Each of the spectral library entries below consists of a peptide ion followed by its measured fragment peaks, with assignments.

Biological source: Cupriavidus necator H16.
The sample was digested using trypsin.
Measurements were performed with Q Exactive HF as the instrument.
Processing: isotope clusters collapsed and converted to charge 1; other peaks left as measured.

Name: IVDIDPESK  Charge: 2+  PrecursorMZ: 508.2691
185.165, 100 = a2
460.241, 80 = y4
234.145, 35 = y2
803.378, 32 = y7
213.160, 23 = b2
129.102, 22 = y1-18
227.102, 15 = int. PE
136.075, 10
688.351, 10 = y6
130.087, 9 = y1-17
201.124, 9 = int. DI-28
147.113, 8 = y1
314.134, 8 = int. PES
216.135, 7 = y2-18
575.268, 7 = y5
328.186, 7 = b3
155.118, 7
902.438, 6
199.108, 6 = int. PE-28
442.228, 6 = y4-18
210.807, 6
344.145, 6 = int. DID
120.081, 5
167.081, 5
173.129, 4
209.129, 4
345.179, 4 = y3-18
187.109, 4 = int. VD-28
229.119, 4 = int. DI
332.147, 3
213.087, 3 = int. DP
342.127, 3 = int. DPE
424.219, 3
185.092, 3 = int. DP-28
305.261, 3
215.103, 3 = int. VD
102.055, 3 = imm E
210.783, 3
101.071, 3
110.071, 3
175.120, 2
296.124, 2 = int. PES-18
143.118, 2
570.240, 2
363.185, 2 = y3
110.097, 2
204.134, 2
169.097, 2
201.143, 2
155.080, 2
318.052, 2
115.087, 2
383.236, 2
354.164, 2
109.759, 2
119.883, 2
184.109, 1
112.408, 1
Match confidence: 0.99

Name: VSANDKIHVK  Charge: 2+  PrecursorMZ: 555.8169
129.102, 100 = y1-18
147.113, 98 = y1
159.113, 68 = a2
246.181, 63 = y2
130.086, 60 = y1-17
131.081, 57 = int. SA-28
169.098, 49 = b2-18
187.108, 47 = b2
143.118, 43
383.242, 41 = y3
210.999, 40
865.456, 35 = b8
110.072, 33 = imm H
237.135, 28 = int. HV
159.077, 28 = int. SA
1109.614, 26
924.523, 21 = y8
430.230, 19
240.133, 19 = b3-18
853.489, 18 = y7
204.136, 15
506.287, 14 = y9^2+
766.375, 13
624.417, 12 = y5
141.103, 12
627.352, 11
255.145, 11
487.206, 11 = b5
388.149, 11 = int. SAND
611.302, 11
209.140, 11 = int. HV-28
496.323, 10 = y4
160.043, 10
154.768, 9
186.275, 9
171.113, 8
Match confidence: 0.99